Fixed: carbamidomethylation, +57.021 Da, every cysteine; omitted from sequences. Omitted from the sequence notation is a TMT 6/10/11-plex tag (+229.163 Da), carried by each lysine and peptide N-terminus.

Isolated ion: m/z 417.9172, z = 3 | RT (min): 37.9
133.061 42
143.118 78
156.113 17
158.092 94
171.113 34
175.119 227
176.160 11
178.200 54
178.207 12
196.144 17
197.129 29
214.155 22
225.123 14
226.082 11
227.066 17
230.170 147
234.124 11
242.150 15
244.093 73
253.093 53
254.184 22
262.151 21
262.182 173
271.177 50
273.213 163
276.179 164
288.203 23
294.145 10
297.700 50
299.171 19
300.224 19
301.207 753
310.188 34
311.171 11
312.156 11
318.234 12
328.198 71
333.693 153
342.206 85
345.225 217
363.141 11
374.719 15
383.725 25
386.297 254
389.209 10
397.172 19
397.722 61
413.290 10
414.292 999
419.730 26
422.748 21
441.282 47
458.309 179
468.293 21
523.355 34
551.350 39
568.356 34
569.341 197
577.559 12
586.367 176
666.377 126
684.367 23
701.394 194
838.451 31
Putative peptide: ALHDQLGLR (almost certain)
Calculated mass: 1250.7298 Da | Mass error: -0.0 ppm | Intensity explained: 85% | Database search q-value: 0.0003 | Protein: Long-chain fatty acid transport protein 2 (Slc27a2, O35488) | Species: Mus musculus | Measured neutral mass: 1250.730 Da | Order not shown by the fragments: none
Marked peaks: 143.118 (LG-CO internal) | 158.092 (y1-NH3) | 171.113 (LG internal) | 175.119 (y1) | 214.155 (QL-CO internal) | 230.170 (intact tag) | 242.150 (QL internal) | 244.093 (DQ internal) | 253.093 (HD internal) | 271.177 (y2-NH3) | 273.213 (a1) | 276.179 (b3^2) | 288.203 (y2) | 299.171 (QLG internal) | 301.207 (b1) | 328.198 (y3-NH3) | 333.693 (b4^2) | 345.225 (y3) | 386.297 (a2) | 389.209 (b5-NH3^2) | 397.722 (b5^2) | 414.292 (b2) | 419.730 (y7^2) | 441.282 (y4-NH3) | 458.309 (y4) | 523.355 (a3) | 551.350 (b3) | 569.341 (y5-NH3) | 586.367 (y5) | 666.377 (b4) | 684.367 (y6-NH3) | 701.394 (y6) | 838.451 (y7)

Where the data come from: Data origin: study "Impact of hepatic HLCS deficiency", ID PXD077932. Organism of origin: Mus musculus. Conditions of this sample: run type: fraction series; material: liver; genotype: Hlcs floxed; time: 24 h fasted; tmt mix: eGFP-injected control and iCre-injected Hlcs liver knockout; fraction: 3. Enzymatic digestion was performed using trypsin. Which instrument and fragmentation? Orbitrap Fusion Lumos and HCD.